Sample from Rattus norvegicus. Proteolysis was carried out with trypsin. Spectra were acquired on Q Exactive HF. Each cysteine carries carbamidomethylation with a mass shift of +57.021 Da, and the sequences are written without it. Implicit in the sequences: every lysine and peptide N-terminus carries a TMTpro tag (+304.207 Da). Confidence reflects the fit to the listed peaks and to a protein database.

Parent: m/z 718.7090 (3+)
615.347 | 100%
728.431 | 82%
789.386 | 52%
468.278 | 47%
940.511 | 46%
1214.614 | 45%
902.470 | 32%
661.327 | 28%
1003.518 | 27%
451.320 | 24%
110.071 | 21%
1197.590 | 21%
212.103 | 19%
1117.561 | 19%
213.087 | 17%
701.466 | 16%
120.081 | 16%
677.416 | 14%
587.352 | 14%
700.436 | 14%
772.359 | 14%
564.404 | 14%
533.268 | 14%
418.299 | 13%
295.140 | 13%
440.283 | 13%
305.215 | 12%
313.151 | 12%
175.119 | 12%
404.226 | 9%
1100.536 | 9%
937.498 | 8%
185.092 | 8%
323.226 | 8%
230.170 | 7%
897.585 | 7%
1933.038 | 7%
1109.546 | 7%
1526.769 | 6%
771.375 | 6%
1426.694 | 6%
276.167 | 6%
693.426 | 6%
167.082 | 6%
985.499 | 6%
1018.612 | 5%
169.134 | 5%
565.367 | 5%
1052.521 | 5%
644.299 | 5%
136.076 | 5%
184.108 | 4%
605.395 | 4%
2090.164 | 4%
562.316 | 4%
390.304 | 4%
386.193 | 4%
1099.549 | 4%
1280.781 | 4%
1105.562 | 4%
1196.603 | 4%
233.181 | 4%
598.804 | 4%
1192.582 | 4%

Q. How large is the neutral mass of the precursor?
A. 2153.105 Da, from (m/z − 1.00728) × 3.

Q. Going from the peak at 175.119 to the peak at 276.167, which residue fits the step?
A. The separation is 101.048, consistent with threonine (T) at residue mass 101.048.

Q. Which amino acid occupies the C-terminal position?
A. Arginine, written R.

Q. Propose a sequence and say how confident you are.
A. YFIPDPNTLQQEQTR
How sure: 99%
Close rivals: none in contention

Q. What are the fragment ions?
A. imm. F = 120.081 | imm. Y = 136.076 | y1 = 175.119 | internal PN-CO = 184.108 | internal PD-CO = 185.092 | internal PN = 212.103 | internal PD = 213.087 | y2 = 276.167 | internal PNT-H2O = 295.140 | cleaved tag = 305.215 | internal PNT = 313.151 | y6-H2O 2+ = 386.193 | y3 = 404.226 | a1 = 440.283 | b1 = 468.278 | y4 = 533.268 | a2 = 587.352 | y10-H2O 2+ = 598.804 | b2 = 615.347 | y5-NH3 = 644.299 | y5 = 661.327 | a3 = 700.436 | b3 = 728.431 | y6-H2O = 771.375 | y6-NH3 = 772.359 | y6 = 789.386 | y7 = 902.470 | b5 = 940.511 | y8-H2O = 985.499 | y8 = 1003.518 | y9-H2O = 1099.549 | y9-NH3 = 1100.536 | y9 = 1117.561 | y10-H2O = 1196.603 | y10-NH3 = 1197.590 | y10 = 1214.614 | y12 = 1426.694

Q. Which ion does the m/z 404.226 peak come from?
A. m/z 404.226, ion y3, the last 3 residues (QTR), charge 1+.

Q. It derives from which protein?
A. protein-tyrosine-phosphatase (Ptpn3, A0ABK0L0K4), residues 232 to 246.

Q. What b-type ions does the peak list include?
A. b1, b2, b3 and b5.